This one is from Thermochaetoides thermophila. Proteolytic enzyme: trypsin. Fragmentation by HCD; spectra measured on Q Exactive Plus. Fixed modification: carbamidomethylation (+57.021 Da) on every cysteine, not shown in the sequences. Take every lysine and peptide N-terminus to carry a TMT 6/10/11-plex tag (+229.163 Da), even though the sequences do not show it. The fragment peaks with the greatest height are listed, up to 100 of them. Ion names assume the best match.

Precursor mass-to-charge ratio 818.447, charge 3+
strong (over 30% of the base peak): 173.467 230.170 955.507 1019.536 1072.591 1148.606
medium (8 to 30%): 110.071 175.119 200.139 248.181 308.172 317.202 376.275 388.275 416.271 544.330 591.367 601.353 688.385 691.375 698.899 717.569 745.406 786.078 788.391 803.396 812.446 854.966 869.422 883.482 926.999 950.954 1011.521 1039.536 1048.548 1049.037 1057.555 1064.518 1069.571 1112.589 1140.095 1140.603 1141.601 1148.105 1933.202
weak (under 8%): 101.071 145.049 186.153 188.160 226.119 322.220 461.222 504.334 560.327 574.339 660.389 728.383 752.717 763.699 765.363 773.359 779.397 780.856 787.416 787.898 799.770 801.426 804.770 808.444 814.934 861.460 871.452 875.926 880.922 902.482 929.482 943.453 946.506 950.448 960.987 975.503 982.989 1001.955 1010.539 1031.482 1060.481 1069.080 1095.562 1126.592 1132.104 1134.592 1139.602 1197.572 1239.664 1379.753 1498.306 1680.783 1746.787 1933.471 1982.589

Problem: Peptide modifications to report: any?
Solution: The answer is no.

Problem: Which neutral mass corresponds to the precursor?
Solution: 2452.319 Da, which is the difference m/z − 1.00728 multiplied by 3.

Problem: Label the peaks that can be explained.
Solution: 376.275 is y1; 504.334 is y2; 591.367 is y3; 1072.591 is y7; 698.899 is y10++; 854.966 is y13++; 883.482 is y14++; 926.999 is y15++; 955.507 is y16++; 1019.536 is y17++; 1069.080 is y18++; 317.202 is b1; 416.271 is b2; 544.330 is b3; 601.353 is b4; 688.385 is b5; 745.406 is b6; 929.482 is b8; 1057.555 is b9; 691.375 is b12++; 975.503 is b17++; 1039.536 is b18++; 574.339 is y3-NH3; 1379.753 is y10-NH3; 946.506 is y16-H2O++; 1010.539 is y17-H2O++; 728.383 is b6-NH3; 388.275 is a2; 660.389 is a5; 812.446 is precursor-H2O+++; 101.071 is Q immonium; 230.170 is tag ion

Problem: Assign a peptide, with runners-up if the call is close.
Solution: SVQGSGPSQPARPQQQSQK (prob. 0.99)

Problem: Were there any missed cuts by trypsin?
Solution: No, none.

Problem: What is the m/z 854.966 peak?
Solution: Ion: y13++. m/z: 854.966. Corresponds to the last 13 residues (PSQPARPQQQSQK), charge 2+.

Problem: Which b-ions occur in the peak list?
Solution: b1, b2, b3, b4, b5, b6, b8, b9, b12, b17 and b18.